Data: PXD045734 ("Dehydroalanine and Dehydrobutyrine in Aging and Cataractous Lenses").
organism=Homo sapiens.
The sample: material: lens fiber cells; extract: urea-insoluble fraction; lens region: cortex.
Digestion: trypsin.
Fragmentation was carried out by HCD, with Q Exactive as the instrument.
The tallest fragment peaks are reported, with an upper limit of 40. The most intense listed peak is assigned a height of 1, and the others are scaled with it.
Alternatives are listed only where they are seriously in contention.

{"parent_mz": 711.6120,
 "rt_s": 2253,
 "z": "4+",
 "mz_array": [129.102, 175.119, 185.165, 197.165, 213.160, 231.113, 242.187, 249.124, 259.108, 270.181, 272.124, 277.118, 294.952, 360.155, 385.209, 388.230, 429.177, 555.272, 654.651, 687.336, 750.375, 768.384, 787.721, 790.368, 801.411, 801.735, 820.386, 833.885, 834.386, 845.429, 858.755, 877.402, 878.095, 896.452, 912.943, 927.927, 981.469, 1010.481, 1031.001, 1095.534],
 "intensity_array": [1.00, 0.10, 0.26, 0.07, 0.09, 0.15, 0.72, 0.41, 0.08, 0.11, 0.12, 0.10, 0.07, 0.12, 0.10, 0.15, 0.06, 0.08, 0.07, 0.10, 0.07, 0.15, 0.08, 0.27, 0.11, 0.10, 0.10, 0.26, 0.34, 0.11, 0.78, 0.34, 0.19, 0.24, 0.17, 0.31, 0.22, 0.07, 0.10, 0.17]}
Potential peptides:
  VLGDVIE[Carbamidomethyl]VHGKHEERQDEHGFISR | very weak
  VLGD[Carbamidomethyl]VIEVHGKHEERQDEHGFISR | very weak
Too few site-determining ions to place the modification firmly.
Neutral mass: 2842.419 Da
Fragment annotation (first sequence): 175.119 [y1]; 185.165 [a2]; 213.160 [b2]; 242.187 [a3]; 270.181 [b3]; 272.124 [internal-GDV]; 385.209 [b4]; 654.651 [y16+++]; 687.336 [y11++]; 820.386 [y13++]; 845.429 [y7]; 858.755 [y21+++]; 912.943 [y15++]; 981.469 [y16++]; 1031.001 [y17++]